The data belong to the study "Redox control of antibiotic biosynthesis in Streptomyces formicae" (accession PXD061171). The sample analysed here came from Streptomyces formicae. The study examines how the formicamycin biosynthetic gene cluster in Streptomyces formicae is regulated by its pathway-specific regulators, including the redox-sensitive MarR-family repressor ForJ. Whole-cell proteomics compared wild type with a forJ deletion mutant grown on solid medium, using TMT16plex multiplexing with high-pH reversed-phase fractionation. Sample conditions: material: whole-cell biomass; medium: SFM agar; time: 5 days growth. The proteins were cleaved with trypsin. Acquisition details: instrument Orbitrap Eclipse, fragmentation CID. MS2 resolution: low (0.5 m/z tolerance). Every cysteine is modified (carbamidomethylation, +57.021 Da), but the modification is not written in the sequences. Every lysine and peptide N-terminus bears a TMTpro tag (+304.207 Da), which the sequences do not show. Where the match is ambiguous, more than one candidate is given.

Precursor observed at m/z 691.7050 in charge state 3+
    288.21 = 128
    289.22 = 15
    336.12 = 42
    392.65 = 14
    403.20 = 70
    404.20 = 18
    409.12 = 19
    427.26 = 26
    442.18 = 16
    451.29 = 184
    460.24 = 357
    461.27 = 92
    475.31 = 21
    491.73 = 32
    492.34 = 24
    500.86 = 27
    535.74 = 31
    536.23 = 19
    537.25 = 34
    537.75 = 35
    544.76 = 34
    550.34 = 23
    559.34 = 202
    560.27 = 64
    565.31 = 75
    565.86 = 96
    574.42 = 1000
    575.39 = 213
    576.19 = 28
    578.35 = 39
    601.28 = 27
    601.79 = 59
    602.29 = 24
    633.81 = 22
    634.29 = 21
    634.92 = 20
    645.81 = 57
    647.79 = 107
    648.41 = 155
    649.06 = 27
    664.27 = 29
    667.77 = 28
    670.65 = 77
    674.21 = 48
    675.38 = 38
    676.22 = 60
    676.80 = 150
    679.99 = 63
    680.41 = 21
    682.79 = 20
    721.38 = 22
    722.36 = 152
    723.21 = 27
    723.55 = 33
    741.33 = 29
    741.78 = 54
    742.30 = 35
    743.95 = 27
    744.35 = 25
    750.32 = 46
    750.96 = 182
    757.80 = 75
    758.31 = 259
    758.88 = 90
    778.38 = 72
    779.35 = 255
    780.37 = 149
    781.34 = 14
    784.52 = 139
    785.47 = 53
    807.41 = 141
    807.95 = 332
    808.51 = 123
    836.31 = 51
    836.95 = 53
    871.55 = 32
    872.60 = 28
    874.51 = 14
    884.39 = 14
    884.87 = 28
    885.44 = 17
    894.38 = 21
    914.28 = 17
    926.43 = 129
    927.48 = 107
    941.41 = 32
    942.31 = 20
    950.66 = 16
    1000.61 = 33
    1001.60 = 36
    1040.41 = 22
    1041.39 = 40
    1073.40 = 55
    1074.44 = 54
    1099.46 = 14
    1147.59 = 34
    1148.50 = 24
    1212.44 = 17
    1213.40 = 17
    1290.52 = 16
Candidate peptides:
1) GLVPLSEM[Oxidation]FGYVGDLR (prob. 99%)
Elemental formula: C88[13C]7H150N20[15N]2O27S | Calculated monoisotopic mass: 2072.0937 Da | Precursor error: -0.3 ppm | Explained intensity: 52% | Backbone bonds with an ion: 12 of 15 | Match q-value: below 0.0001 | From protein: Elongation factor G (fusA, A0ABY3WDV1)
Fragment annotation: y2 at 288.21 | y3 at 403.20 | y3 iso1 at 404.20 | y4 at 460.24 | y4 iso1 at 461.27 | b2 at 475.31 | y9++ at 537.25 | y5 at 559.34 | y5 iso1 at 560.27 | b3 or b8++ at 574.42 | y10++ at 601.79 | b9++ at 647.79 | b10++ at 676.80 | y6 at 722.36 | y6 iso1 at 723.21 | y13++ at 750.32 | b11++ at 758.31 | y7 at 779.35 | y7 iso1 at 780.37 | b5 at 784.52 | b5 iso1 at 785.47 | b12++ at 807.41 | b6 at 871.55 | y8 at 926.43 | b7 at 1000.61 | b8 at 1147.59 | b8 iso1 at 1148.50